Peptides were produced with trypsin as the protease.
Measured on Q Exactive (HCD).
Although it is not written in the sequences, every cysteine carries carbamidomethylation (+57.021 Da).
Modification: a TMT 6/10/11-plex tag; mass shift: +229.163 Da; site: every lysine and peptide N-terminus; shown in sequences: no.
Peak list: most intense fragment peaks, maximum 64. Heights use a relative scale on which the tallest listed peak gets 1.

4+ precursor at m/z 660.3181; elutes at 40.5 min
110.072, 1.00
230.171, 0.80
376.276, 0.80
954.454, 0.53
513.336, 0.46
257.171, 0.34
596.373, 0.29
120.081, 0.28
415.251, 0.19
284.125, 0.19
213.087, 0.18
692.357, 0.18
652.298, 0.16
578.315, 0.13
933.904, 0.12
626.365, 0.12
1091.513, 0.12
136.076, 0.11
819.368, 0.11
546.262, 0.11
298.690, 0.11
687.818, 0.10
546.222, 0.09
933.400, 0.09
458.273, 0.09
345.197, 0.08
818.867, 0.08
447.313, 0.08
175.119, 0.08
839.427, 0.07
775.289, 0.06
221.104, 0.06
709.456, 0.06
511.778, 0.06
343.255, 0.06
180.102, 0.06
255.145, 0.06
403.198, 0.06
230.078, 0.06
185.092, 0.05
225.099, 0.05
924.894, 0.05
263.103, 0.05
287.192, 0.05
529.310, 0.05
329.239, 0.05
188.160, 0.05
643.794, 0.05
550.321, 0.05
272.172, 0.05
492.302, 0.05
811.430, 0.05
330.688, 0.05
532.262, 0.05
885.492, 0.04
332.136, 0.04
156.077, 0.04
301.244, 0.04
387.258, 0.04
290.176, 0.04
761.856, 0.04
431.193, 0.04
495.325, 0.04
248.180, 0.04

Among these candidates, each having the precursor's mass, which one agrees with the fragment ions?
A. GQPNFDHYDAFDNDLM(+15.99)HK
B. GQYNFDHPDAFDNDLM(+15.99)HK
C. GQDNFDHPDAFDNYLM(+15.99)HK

Answer: B (GQYNFDHPDAFDNDLM(+15.99)HK). The b and y ion matches total 10 for A, 16 for B and 8 for C.

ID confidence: confident
Annotation: 376.276 y1; 513.336 y2; 257.171 y2^2; 330.688 y3^2; 287.192 b1; 415.251 b2; 578.315 b3; 692.357 b4; 839.427 b5; 954.454 b6; 1091.513 b7; 546.262 b7^2; 652.298 b9^2; 687.818 b10^2; 818.867 b12^2; 933.400 b14^2; 495.325 y2-18; 596.373 y3-64; 298.690 y3-64^2; 709.456 y4-64; 924.894 b14-17^2; 387.258 a2; 550.321 a3; 811.430 a5; 185.092 int(PD-28); 213.087 int(PD); 230.078 int(DN); 263.103 int(FD); 284.125 int(PDA); 431.193 int(PDAF); 546.222 int(PDAFD); 110.072 imm(H); 120.081 imm(F); 136.076 imm(Y); 230.171 whole tag; 819.368 b12^2 M+1; 933.904 b14^2 M+1